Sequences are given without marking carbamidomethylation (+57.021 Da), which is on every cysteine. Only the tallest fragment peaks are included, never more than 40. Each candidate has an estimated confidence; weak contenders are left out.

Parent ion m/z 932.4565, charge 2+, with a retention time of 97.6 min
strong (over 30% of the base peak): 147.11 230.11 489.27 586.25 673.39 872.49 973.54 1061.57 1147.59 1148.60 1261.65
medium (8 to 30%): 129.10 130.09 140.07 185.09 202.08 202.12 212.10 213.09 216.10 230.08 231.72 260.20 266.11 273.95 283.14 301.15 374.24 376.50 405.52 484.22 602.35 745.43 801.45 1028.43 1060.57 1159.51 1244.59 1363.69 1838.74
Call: QTASNTNSSTAQAIDNLK [firm, 99%]
Mass error: +0.8 ppm; Bond coverage: 14 of 17; Measured neutral mass: 1862.898 Da; Residues whose order the peaks leave open: Q1-T2, S4-T6
Fragment annotation: 147.11 is y1 | 260.20 is y2 | 374.24 is y3 | 489.27 is y4 | 602.35 is y5 | 673.39 is y6 | 801.45 is y7 | 872.49 is y8 | 973.54 is y9 | 1060.57 is y10 | 1147.59 is y11 | 1261.65 is y12 | 230.11 is b2 | 301.15 is b3 | 129.10 is y1-H2O | 130.09 is y1-NH3 | 212.10 is b2-H2O | 213.09 is b2-NH3 | 283.14 is b3-H2O | 484.22 is b5-H2O | 586.25 is b6-NH3 | 202.12 is a2 | 202.08 is internal SN | 216.10 is internal NT | 230.08 is internal DN | 1148.60 is y11 isotope

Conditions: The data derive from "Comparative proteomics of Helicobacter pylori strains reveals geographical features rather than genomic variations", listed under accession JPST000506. The proteins had been digested by trypsin.